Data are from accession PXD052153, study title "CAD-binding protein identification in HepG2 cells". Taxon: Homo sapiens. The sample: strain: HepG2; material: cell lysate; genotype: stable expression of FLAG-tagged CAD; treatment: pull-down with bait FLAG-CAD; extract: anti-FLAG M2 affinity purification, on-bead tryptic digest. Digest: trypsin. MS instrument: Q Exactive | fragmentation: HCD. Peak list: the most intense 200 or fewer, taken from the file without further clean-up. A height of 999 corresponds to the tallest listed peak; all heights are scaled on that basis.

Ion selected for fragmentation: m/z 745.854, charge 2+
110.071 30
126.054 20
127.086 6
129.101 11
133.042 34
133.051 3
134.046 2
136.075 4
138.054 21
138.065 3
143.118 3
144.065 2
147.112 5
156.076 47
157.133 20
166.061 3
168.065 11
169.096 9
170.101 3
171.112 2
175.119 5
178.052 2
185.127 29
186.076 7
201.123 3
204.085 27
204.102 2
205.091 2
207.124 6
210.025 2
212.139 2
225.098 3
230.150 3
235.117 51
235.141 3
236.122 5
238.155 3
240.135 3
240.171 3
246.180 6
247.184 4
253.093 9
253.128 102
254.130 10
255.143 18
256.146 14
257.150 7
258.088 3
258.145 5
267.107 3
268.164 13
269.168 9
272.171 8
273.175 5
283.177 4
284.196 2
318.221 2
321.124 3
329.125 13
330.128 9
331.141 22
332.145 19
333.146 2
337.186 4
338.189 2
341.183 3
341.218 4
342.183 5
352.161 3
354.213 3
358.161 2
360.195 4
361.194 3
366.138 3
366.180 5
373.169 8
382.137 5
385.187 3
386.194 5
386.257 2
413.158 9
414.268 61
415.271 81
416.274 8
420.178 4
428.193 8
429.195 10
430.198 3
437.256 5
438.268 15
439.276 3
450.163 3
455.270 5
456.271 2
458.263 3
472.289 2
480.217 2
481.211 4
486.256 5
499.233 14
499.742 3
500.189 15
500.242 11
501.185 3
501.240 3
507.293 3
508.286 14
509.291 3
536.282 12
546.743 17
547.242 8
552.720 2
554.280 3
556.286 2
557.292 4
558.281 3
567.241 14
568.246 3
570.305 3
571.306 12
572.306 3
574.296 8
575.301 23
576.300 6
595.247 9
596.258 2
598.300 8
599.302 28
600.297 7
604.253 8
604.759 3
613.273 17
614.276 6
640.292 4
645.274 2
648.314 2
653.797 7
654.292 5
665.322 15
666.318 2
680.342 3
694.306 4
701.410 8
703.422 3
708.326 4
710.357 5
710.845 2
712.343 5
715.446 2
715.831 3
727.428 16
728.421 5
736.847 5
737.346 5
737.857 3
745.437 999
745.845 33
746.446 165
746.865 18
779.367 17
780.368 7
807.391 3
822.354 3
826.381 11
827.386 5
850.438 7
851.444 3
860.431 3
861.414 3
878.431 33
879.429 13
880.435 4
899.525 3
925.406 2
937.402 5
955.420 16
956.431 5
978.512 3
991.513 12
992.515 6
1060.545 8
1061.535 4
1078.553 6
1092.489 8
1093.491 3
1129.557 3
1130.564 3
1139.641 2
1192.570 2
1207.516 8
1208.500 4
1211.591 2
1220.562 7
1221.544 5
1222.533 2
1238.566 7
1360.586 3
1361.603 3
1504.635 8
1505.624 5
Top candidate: ALVDHENVISC[Carbamidomethyl]PH
Estimated confidence: near certain, 99%
Mods: carbamidomethylation on C11 | Monoisotopic mass: 1489.6984 Da | Matched intensity: 25% | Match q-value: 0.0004 | Observed mass: 1489.693 Da | Peptide ends: one end was not made by the enzyme
Identified fragments:
imm(H) 110.071
imm(C(cam)) 133.042
imm(C(cam)) iso1 134.046
y1-H2O 138.065
y1 156.076
a2 157.133
b2 185.127
y2-H2O 235.117
y2-H2O iso1 236.122
y2 253.128
y2 iso1 254.130
b3 284.196
internal-VDH 352.161
y3 413.158
internal-HENV 480.217
y4 500.189
a5 508.286
a5 iso1 509.291
b5 536.282
y9++ 546.743
y9++ iso1 547.242
y10-H2O++ 595.247
y10++ 604.253
y10++ iso1 604.759
y5 613.273
y5 iso1 614.276
y11-NH3++ 645.274
y11++ 653.797
b6 665.322
y6 712.343
parent-H2O++ 736.847
parent-NH3++ 737.346
b7 779.367
b7 iso1 780.368
y7 826.381
y7 iso1 827.386
a8 850.438
a8 iso1 851.444
b8-H2O 860.431
b8-NH3 861.414
b8 878.431
b8 iso1 879.429
b8 iso2 880.435
y8-H2O 937.402
y8 955.420
y8 iso1 956.431
b9 991.513
b9 iso1 992.515
b10-H2O 1060.545
b10-NH3 1061.535
b10 1078.553
y9 1092.489
y9 iso1 1093.491
y10 1207.516
b11-H2O 1220.562
b11-NH3 1221.544
b11 1238.566